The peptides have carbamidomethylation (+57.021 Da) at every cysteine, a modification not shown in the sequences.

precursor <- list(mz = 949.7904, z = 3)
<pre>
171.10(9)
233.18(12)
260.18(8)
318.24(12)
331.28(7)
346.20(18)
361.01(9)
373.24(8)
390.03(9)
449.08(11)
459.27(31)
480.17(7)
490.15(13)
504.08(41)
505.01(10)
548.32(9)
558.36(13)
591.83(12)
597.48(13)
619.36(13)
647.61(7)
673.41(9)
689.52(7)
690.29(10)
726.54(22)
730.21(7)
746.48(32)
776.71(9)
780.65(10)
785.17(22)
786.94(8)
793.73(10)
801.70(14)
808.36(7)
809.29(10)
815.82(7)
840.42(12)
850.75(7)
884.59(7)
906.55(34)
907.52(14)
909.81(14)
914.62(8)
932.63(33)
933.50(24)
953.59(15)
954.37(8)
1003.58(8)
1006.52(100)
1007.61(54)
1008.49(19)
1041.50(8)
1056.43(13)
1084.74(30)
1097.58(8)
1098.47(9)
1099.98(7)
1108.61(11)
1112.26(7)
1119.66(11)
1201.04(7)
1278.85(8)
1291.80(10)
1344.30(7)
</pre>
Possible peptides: {"VGDHAFVGGLSGLENDCIPYGMVLGNR": 0.99}
Elemental formula: C123H191N35O39S2 | Calculated mass: 2846.3480 Da | Precursor error: +0.5 ppm | Explained intensity: 39% | Protein's organism: Methylorubrum extorquens | Precursor neutral mass: 2846.349 Da
Matched peaks:
<pre>
171.10(9) ?
233.18(12) ?
260.18(8) ?
318.24(12) ?
331.28(7) ?
346.20(18) y3
361.01(9) ?
373.24(8) ?
390.03(9) ?
449.08(11) ?
459.27(31) y4
480.17(7) b5
490.15(13) ?
504.08(41) y9++
505.01(10) ?
548.32(9) ?
558.36(13) y5
591.83(12) ?
597.48(13) ?
619.36(13) ?
647.61(7) ?
673.41(9) ?
689.52(7) y6
690.29(10) ?
726.54(22) ?
730.21(7) ?
746.48(32) y7
776.71(9) ?
780.65(10) ?
785.17(22) b16++
786.94(8) ?
793.73(10) ?
801.70(14) ?
808.36(7) ?
809.29(10) ?
815.82(7) ?
840.42(12) b9
850.75(7) ?
884.59(7) ?
906.55(34) ?
907.52(14) ?
909.81(14) ?
914.62(8) ?
932.63(33) ?
933.50(24) ?
953.59(15) b10
954.37(8) ?
1003.58(8) ?
1006.52(100) y9
1007.61(54) y9 13C
1008.49(19) ?
1041.50(8) ?
1056.43(13) ?
1084.74(30) ?
1097.58(8) b12
1098.47(9) ?
1099.98(7) ?
1108.61(11) ?
1112.26(7) ?
1119.66(11) y10
1201.04(7) ?
1278.85(8) ?
1291.80(10) ?
1344.30(7) ?
</pre>

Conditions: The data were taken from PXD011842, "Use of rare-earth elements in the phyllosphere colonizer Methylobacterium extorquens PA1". Sample origin: Methylorubrum extorquens PA1. Conditions of this sample: strain: PA1; material: bacterial cells. Digested with trypsin. The mass spectrometer used was Orbitrap Fusion, with HCD as the fragmentation method. Fragment m/z values are accurate only to about 0.5.